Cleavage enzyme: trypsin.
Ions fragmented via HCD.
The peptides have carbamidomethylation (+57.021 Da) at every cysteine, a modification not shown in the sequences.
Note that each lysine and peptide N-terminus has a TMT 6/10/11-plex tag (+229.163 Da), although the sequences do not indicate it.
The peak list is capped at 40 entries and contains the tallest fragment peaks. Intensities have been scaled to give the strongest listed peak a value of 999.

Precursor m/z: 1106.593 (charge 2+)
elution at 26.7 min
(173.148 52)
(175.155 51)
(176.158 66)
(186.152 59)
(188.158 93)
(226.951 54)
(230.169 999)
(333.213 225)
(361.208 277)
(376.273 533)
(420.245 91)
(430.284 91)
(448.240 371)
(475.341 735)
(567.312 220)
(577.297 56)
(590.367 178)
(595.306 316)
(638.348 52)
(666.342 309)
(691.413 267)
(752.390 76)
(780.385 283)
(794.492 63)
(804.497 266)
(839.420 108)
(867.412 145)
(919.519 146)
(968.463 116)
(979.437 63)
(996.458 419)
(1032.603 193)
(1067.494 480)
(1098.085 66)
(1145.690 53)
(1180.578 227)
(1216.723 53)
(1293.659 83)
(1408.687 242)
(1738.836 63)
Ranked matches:
1) MSFANSEAILDITDVK (secure, 99%)
Elemental formula: C92[13C]8H164N20[15N]2O31S | Explained intensity: 93% | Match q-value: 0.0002 | Precursor neutral mass: 2211.171 Da | Order not fixed by the main ion series: none
Explained peaks: 230.169 intact tag, 475.341 y2+, 376.273 y1+, 1067.494 b8+, 996.458 b7+, 448.240 b2+, 595.306 b3+, 666.342 b4+, 780.385 b5+, 361.208 b1+, 691.413 y4+, 804.497 y5+, 1408.687 b11+, 1180.578 b9+, 333.213 a1+, 567.312 a3+, 1032.603 y7+, 590.367 y3+, 919.519 y6+, 867.412 b6+, 968.463 a7+, 839.420 a6+, 420.245 a2+, 1293.659 b10+, 752.390 a5+, 1098.085 prec-NH3++, 979.437 b7-NH3+, 577.297 b3-H2O+, 1216.723 y9+, 1145.690 y8+, 638.348 a4+